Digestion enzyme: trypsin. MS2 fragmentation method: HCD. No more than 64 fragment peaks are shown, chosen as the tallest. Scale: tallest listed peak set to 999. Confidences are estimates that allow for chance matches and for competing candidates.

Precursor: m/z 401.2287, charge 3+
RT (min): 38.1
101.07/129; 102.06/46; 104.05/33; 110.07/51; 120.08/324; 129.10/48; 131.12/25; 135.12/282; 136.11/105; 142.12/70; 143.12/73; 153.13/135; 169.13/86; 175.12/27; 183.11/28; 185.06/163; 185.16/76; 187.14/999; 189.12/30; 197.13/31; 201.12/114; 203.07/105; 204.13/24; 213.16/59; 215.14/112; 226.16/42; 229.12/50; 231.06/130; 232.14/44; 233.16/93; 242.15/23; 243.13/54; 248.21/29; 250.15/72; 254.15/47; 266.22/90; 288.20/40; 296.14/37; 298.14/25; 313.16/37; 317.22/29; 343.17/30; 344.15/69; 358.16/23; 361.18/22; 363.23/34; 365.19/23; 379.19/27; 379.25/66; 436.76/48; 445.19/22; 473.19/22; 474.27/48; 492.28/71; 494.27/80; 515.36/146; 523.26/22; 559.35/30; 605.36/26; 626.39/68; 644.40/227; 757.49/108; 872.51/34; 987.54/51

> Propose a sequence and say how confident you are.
{"TIDDLEDK(+6)LK(+6)": "firm"}

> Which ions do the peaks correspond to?
y1 153.13, y2 266.22, y4 515.36, y5 644.40, y6 757.49, y6²⁺ 379.25, y7 872.51, y7²⁺ 436.76, y8 987.54, y8²⁺ 494.27, b2 215.14, b4 445.19, y1-H2O 135.12, y1-NH3 136.11, y2-H2O 248.21, y5-H2O 626.39, b2-H2O 197.13, a2 187.14, internal ID-CO 201.12, internal DD-CO 203.07, internal ID 229.12, internal DD 231.06, internal LE 243.13, internal DK(+6) 250.15, internal IDD 344.15, internal DLE 358.16, internal EDK(+6)-H2O 361.18, internal DK(+6)L 363.23, internal EDK(+6) 379.19, internal DDLE 473.19, internal LEDK(+6) 492.28, imm(E) 102.06

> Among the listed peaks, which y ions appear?
y1, y2, y4, y5, y6, y7 and y8.

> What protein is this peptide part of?
Tropomyosin 3, related sequence 7 (Tpm3-rs7, D3Z2H9), residues 216 to 225 (not unique: other genes encoding it, 1).

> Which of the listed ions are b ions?
b2 and b4.

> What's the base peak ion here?
m/z 187.14 is due to a2, that is, the first 2 residues (TI), charge 1+, minus CO.